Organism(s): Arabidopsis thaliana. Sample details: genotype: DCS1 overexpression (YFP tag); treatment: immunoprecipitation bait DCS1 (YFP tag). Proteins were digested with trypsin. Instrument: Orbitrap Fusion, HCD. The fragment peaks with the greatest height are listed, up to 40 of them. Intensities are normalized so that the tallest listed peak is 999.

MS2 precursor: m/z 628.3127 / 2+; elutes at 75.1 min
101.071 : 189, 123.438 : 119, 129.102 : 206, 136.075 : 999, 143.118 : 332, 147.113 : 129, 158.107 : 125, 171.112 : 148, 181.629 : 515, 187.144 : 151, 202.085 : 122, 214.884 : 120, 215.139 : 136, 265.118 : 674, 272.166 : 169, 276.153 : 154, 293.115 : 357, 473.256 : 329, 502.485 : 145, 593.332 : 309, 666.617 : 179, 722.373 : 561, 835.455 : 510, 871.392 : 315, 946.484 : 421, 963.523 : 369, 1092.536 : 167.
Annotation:
147.113,y1 +K
276.153,y2 +E
593.332,y5 +GFL
722.373,y6 +E
835.455,y7 +I
963.523,y8 +Q
1092.536,y9 +E
293.115,b2 +YE
129.102,y1-H2O
946.484,y8-NH3
473.256,y8-H2O++
265.118,a2
101.071,imm. Q
136.075,imm. Y
Likeliest peptide: YEQIEGFLEK
Estimated probability: 99%
Chemical formula: C58H86N12O19
Calculated monoisotopic mass: 1254.6132 Da
Explained intensity: 68%
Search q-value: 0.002
Precursor neutral mass: 1254.611 Da
Residues the ladder does not order: G6-L8